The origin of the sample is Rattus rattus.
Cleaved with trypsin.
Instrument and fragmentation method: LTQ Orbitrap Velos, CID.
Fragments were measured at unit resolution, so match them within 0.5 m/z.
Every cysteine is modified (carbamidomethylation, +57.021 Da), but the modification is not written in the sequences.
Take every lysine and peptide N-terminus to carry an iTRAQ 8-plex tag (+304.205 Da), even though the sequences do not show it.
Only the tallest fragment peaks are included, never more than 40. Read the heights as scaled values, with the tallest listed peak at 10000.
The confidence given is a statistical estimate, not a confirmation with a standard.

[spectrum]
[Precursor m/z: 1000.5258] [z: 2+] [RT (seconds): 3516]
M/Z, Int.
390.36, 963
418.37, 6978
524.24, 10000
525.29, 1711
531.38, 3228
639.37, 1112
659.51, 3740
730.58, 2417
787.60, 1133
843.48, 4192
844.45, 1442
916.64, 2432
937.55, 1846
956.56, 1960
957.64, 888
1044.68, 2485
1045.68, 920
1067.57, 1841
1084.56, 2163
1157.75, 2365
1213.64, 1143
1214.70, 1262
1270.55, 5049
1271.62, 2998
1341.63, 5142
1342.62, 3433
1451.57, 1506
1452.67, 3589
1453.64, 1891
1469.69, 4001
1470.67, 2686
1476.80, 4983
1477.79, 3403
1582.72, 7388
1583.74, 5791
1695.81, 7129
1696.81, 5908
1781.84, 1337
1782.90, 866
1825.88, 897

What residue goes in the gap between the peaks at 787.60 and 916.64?
The residue mass of glutamate (E) is 129.04, which matches the gap of 129.04.

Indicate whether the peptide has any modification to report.
No, none to report.

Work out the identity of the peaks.
y4 524.24; y5 639.37; y7 843.48; y8 956.56; y9 1084.56; y10 1213.64; y11 1270.55; y12 1341.63; y13 1469.69; y14 1582.72; b1 418.37; b2 531.38; b3 659.51; b4 730.58; b5 787.60; b6 916.64; b7 1044.68; b8 1157.75; b9 1214.70; b11 1476.80; b14 1825.88; y9-17 1067.57; y13-18 1451.57; a1 390.36; y4 M+1 525.29; y7 M+1 844.45; y8 M+1 957.64; b7 M+1 1045.68; y11 M+1 1271.62; y12 M+1 1342.62; y13 M+1 1470.67; b11 M+1 1477.79; y14 M+1 1583.74

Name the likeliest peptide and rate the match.
LIQAGEQLGFDYGER, 0.99

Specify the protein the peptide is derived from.
Euchromatic histone lysine methyltransferase 1 (Ehmt1, A0A8I6AB09, Rattus norvegicus), residues 1359 to 1373; the same sequence is also encoded elsewhere (other genes: 1).

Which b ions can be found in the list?
b1, b2, b3, b4, b5, b6, b7, b8, b9, b11 and b14.

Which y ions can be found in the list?
y4, y5, y7, y8, y9, y10, y11, y12, y13 and y14.